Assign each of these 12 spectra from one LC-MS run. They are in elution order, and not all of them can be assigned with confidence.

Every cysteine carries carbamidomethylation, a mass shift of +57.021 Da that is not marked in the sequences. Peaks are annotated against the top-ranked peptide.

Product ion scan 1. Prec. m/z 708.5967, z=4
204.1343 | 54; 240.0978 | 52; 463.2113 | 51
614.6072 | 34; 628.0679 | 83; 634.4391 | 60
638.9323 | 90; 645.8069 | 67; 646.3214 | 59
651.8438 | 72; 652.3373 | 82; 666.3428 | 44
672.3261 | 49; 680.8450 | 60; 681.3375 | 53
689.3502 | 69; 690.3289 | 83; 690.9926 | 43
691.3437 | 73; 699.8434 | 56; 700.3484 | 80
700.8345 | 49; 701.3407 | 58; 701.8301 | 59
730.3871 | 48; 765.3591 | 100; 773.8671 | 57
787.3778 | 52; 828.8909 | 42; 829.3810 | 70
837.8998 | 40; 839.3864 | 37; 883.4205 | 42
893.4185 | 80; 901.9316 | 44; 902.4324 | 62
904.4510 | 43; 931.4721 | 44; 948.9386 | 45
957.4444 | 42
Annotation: {"463.2113": "y3", "645.8069": "y10++", "700.3484": "b6", "700.8345": "y11-H2O++", "701.3407": "y11-H2O++ iso1", "765.3591": "y12-NH3++", "773.8671": "y12++", "787.3778": "b7", "828.8909": "y13-H2O++", "829.3810": "y13-NH3++", "837.8998": "y13++", "893.4185": "y14-NH3++", "901.9316": "y14++", "902.4324": "y14++ iso1", "904.4510": "y7", "957.4444": "y15-NH3++"}
Rank 1: LKEAEESLQQQQQEQEEALKQCR picked at isotope +1 (85%)
Elemental formula: C115H192N36O45S
Calculated mass: 2829.3563 Da

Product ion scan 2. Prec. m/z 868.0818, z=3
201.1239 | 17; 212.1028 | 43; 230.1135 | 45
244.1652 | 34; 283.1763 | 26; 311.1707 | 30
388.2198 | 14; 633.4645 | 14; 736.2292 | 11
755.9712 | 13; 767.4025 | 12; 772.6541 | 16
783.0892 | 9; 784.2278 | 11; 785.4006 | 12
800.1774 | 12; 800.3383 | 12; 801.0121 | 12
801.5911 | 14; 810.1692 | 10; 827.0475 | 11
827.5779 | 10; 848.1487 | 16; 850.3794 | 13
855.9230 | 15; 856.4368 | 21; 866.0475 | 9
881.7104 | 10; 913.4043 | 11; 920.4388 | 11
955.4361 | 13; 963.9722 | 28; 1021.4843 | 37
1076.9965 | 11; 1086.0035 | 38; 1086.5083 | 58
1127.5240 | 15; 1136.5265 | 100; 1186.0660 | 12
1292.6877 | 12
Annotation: {"201.1239": "TV internal", "212.1028": "b3-H2O", "230.1135": "b3", "244.1652": "y2", "311.1707": "b4-H2O", "388.2198": "y4", "785.4006": "y8-NH3", "855.9230": "y16++", "963.9722": "y18++", "1021.4843": "y19++", "1076.9965": "y20-H2O++", "1086.0035": "y20++", "1086.5083": "y20++ iso1", "1127.5240": "y21-H2O++", "1136.5265": "y21++", "1186.0660": "y22++", "1292.6877": "y12"}
Rank 1: GATVTEDSETSTESFQKEATLGSPK picked at isotope +2 (90%)
Elemental formula: C108H174N28O46
Calculated mass: 2599.2137 Da

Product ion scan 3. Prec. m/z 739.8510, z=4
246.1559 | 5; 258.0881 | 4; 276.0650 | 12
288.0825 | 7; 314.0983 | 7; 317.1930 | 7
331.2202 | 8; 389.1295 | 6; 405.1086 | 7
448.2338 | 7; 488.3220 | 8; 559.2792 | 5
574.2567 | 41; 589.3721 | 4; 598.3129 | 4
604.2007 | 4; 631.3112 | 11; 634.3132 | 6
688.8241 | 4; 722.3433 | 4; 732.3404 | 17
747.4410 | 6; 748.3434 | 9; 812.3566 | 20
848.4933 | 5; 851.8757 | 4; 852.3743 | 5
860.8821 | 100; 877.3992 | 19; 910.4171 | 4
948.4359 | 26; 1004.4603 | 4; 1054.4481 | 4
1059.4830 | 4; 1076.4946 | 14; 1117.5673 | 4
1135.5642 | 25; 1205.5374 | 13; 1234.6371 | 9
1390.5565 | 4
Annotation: {"288.0825": "N[Deamidated]GD internal", "331.2202": "y2", "389.1295": "TN[Deamidated]GD internal", "488.3220": "b4", "559.2792": "b11-H2O++", "574.2567": "y15+++", "589.3721": "b5", "631.3112": "y11++", "688.8241": "y12++", "732.3404": "y13++", "747.4410": "b7", "812.3566": "y14++", "848.4933": "b8", "851.8757": "y15-H2O++", "852.3743": "y15-NH3++", "860.8821": "y15++", "910.4171": "y16++", "948.4359": "b18++", "1135.5642": "b11", "1234.6371": "b12"}
Rank 1: KFLVTSATN[Deamidated]GDVPCSDTTGIQEDADRR picked at isotope +2 (90%)
Elemental formula: C121H196N36O48S
Calculated mass: 2953.3723 Da

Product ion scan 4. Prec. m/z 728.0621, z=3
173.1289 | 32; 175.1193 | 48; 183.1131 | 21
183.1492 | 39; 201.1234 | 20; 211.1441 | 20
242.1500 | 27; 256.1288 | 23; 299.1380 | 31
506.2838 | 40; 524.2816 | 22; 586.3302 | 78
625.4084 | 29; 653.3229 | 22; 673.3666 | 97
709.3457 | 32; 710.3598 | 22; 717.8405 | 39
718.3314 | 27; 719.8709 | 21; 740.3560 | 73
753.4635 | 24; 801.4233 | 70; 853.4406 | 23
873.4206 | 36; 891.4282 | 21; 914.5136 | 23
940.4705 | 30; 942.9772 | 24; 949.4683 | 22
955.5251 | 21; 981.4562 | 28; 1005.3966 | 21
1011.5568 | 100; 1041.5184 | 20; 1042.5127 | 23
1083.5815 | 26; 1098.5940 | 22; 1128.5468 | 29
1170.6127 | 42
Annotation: {"175.1193": "y1", "183.1492": "PL-CO internal", "211.1441": "PL internal", "242.1500": "LQ internal", "299.1380": "PSN internal", "506.2838": "y9++", "586.3302": "y5", "625.4084": "b6", "673.3666": "y6", "753.4635": "b8", "801.4233": "y7", "914.5136": "y8", "955.5251": "b10", "1011.5568": "y9", "1083.5815": "b11", "1098.5940": "y10", "1170.6127": "b12"}
Rank 1: KGLNVIGASDQSPLQSPSNLR picked at isotope +1 (99%)
Elemental formula: C92H157N29O32
Calculated mass: 2180.1549 Da

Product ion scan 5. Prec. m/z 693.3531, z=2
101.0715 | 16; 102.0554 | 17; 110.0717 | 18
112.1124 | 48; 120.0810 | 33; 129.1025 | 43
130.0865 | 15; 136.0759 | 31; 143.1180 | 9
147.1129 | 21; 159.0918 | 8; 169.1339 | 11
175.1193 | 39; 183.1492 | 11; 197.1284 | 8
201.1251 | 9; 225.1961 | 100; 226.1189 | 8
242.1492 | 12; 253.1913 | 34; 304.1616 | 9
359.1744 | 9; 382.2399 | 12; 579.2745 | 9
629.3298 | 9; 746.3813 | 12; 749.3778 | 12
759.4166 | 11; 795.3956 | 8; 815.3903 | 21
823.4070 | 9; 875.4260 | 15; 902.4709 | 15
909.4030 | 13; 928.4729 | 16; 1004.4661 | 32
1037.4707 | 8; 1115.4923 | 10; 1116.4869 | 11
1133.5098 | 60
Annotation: {"101.0715": "imm Q", "102.0554": "imm E", "112.1124": "a1", "175.1193": "y1", "201.1251": "SL internal", "225.1961": "a2", "253.1913": "b2", "746.3813": "y6", "875.4260": "y7", "1004.4661": "y8", "1115.4923": "y9-H2O", "1116.4869": "y9-NH3", "1133.5098": "y9"}
Rank 1: [Delta:H(2)C(2)]-LLEEENQESLR (50%)

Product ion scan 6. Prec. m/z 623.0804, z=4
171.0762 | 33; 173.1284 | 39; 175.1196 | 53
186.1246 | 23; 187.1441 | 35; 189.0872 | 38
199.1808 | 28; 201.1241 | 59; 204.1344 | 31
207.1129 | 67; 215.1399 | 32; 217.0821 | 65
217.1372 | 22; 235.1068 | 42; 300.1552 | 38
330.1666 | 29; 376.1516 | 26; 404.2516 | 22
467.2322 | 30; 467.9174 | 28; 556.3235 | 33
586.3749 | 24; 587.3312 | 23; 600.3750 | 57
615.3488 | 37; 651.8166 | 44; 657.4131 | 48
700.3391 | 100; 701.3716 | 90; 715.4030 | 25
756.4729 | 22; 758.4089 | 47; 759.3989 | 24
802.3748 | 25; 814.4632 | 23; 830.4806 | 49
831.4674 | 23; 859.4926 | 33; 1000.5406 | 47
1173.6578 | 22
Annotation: {"186.1246": "y2-H2O", "189.0872": "a2", "204.1344": "y2", "217.0821": "b2", "330.1666": "b3", "404.2516": "y4", "467.9174": "y14+++", "587.3312": "y12++", "600.3750": "y6", "701.3716": "y14++", "715.4030": "y7", "814.4632": "y8", "1173.6578": "y12"}
Rank 1: TDLTSLKNVDPMSSGKVDPVSLGK picked at isotope +1 (85%)
Elemental formula: C106H182N28O38S
Calculated mass: 2487.2891 Da

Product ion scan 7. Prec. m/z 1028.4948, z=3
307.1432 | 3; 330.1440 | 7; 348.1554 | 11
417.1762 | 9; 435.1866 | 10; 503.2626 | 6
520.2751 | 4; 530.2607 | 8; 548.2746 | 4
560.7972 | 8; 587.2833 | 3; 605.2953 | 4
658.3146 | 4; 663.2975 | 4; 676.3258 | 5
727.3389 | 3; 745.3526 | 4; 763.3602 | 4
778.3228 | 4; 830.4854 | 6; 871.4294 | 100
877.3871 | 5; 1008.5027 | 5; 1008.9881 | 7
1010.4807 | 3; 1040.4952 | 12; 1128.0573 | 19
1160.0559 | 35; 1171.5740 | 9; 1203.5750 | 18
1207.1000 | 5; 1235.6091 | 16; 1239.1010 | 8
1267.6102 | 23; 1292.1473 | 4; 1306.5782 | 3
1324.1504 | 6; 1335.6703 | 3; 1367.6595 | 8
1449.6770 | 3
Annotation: {"330.1440": "b3-H2O", "348.1554": "b3", "417.1762": "b4-H2O", "435.1866": "b4", "520.2751": "a5", "530.2607": "b5-H2O", "548.2746": "b5", "587.2833": "b6-H2O", "605.2953": "b6", "658.3146": "b7-H2O", "676.3258": "b7", "745.3526": "b8-H2O", "763.3602": "b8", "830.4854": "y7", "1040.4952": "y20++", "1128.0573": "y23-CH4SO++", "1160.0559": "y23++", "1171.5740": "y24-CH4SO++", "1203.5750": "y24++", "1207.1000": "y25-CH4SO++", "1235.6091": "y26-CH4SO++", "1239.1010": "y25++", "1267.6102": "y26++", "1292.1473": "y27-CH4SO++", "1324.1504": "y27++", "1335.6703": "y28-CH4SO++", "1367.6595": "y28++", "1449.6770": "y13-NH3"}
Rank 1: SPYSLGASPAAPAFGGSPASSM[Oxidation]EDASEVIRR picked at isotope +2 (90%)
Elemental formula: C131H205N37O47S
Calculated mass: 3080.4509 Da

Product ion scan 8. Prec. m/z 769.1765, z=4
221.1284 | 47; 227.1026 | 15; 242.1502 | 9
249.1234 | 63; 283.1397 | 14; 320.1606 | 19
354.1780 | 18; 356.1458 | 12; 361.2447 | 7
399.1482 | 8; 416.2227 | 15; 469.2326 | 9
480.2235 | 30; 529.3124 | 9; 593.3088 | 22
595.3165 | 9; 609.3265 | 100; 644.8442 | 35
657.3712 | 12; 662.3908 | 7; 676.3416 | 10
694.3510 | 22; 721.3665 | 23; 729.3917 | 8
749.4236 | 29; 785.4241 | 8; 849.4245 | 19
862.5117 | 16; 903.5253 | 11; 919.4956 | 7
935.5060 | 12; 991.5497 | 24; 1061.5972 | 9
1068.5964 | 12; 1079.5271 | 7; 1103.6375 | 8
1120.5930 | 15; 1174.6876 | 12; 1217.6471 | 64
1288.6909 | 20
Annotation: {"242.1502": "b3", "416.2227": "y4-CH4SO", "480.2235": "y4", "529.3124": "y5-CH4SO", "593.3088": "y5", "595.3165": "b7", "657.3712": "y6-CH4SO", "721.3665": "y6", "785.4241": "y7-CH4SO", "849.4245": "y7", "1068.5964": "y20++"}
Rank 1: GAIPGQAPGSVPGPGLVKDSPLLLQQISAM[Oxidation]R picked at isotope +3 (90%)
Elemental formula: C135H228N38O41S
Calculated mass: 3069.6645 Da

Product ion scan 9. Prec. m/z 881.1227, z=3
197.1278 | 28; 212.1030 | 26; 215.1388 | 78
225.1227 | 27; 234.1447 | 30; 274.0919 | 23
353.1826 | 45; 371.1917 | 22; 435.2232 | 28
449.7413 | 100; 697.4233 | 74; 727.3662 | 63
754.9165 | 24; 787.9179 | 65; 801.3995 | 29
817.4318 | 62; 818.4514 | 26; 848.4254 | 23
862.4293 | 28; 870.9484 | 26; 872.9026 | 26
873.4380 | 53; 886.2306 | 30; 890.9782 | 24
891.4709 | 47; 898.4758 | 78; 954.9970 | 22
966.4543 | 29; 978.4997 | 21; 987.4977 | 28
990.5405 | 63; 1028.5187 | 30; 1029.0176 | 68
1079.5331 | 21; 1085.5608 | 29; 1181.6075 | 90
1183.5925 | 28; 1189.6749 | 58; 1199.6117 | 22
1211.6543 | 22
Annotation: {"215.1388": "a2", "225.1227": "b2-H2O", "234.1447": "y2", "353.1826": "b3-H2O", "371.1917": "b3", "817.4318": "y16++", "818.4514": "y8", "890.9782": "y17++", "954.9970": "y18++", "990.5405": "y10", "1028.5187": "y19++", "1029.0176": "y19++ iso1", "1199.6117": "y22++"}
Rank 1: EIQTLM[Oxidation]QFGDTEIKATAIDIATSK picked at isotope +1 (90%)
Elemental formula: C114H190N28O41S
Calculated mass: 2639.3364 Da

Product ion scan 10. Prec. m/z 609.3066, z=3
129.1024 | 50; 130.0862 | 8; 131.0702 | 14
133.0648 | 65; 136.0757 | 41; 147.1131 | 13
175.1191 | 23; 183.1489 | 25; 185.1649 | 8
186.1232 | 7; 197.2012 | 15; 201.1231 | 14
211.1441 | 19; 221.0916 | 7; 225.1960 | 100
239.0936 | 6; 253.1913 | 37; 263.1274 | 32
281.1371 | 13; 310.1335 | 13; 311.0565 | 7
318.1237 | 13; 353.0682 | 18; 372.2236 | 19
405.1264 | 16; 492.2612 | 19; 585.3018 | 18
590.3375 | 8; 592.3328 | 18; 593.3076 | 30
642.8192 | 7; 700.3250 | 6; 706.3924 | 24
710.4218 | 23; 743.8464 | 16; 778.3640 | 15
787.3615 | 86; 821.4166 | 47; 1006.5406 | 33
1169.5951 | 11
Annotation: {"136.0757": "imm Y", "175.1191": "y1", "186.1232": "GK internal", "201.1231": "LS internal", "221.0916": "YG internal", "225.1960": "a2", "253.1913": "b2", "405.1264": "SSDD internal", "492.2612": "y4", "585.3018": "y10++", "593.3076": "y5", "642.8192": "y11++", "700.3250": "y12++", "706.3924": "y6", "743.8464": "y13++", "778.3640": "y14-H2O++", "787.3615": "y14++", "821.4166": "y7", "1006.5406": "y9", "1169.5951": "y10"}
Rank 1: [Delta:H(2)C(2)]-ILSSDDYGKDLTSVMR (75%)

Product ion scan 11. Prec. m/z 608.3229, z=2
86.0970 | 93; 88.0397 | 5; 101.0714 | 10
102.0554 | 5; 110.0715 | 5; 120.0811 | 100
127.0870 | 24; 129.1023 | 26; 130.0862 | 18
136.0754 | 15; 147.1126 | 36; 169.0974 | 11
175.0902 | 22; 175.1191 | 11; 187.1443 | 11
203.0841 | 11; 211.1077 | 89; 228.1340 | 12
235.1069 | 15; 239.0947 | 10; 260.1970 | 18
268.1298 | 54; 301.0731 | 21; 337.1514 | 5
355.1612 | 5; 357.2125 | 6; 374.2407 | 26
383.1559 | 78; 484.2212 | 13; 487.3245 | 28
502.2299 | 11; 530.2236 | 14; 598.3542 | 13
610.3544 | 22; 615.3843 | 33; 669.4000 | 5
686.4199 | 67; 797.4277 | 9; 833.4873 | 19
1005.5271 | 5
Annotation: {"86.0970": "imm L/I", "88.0397": "imm D", "101.0714": "imm Q", "120.0811": "imm F", "129.1023": "y1-H2O", "130.0862": "y1-NH3", "147.1126": "y1", "211.1077": "b2", "228.1340": "LN internal", "260.1970": "y2", "268.1298": "b3", "355.1612": "a4", "357.2125": "y3-NH3", "374.2407": "y3", "383.1559": "b4", "487.3245": "y4", "502.2299": "a5", "530.2236": "b5", "598.3542": "y5-NH3", "615.3843": "y5", "669.4000": "y6-NH3", "686.4199": "y6", "833.4873": "y7", "1005.5271": "y9"}
Rank 1: LN[Ammonia-loss]GDFAQLNLK (75%)

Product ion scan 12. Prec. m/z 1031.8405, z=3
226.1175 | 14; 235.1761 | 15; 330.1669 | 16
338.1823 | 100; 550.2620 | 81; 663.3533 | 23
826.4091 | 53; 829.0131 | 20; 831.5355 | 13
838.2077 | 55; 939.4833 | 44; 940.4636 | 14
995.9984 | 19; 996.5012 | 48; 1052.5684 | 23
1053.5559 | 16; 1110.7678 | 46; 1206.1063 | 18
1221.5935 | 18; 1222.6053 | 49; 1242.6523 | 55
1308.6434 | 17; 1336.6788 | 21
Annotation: {"330.1669": "b3", "338.1823": "y2", "550.2620": "y4", "663.3533": "y5", "826.4091": "y6", "939.4833": "y7", "995.9984": "y17++", "996.5012": "y17++ iso1", "1052.5684": "y8", "1206.1063": "y21++"}
Rank 1: TDLM[Oxidation]GFGYSLPDQNKGNNALLYIPDYR picked at isotope +2 (80%)

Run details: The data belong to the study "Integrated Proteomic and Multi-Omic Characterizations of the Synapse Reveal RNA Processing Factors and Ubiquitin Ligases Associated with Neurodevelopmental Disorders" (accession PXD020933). Species in the dataset: Homo sapiens and Mus musculus. The study maps the composition of the excitatory synapse by proteomics of postsynaptic density (PSD) preparations from human iPSC-derived induced neurons and third-trimester fetal human cortex. It also maps the interactors of the neurodevelopmental disorder proteins CUL3 and DDX3X by immunoprecipitation from adult mouse cortex, with IgG as control. PSD fractionation (sucrose/Triton/deoxycholate) or antibody immunoprecipitation from cortex lysate; SDS-PAGE, gel slices trypsin-digested, peptides extracted, stage-tip desalting; nanoLC (EASY-nLC1200) on Q Exactive Plus Orbitrap. Conditions of this sample: strain: hiPSC-derived induced neurons; material: induced neurons; time: 3 weeks; extract: postsynaptic density fraction. The enzyme used for digestion was trypsin. Precursor fragmentation: HCD.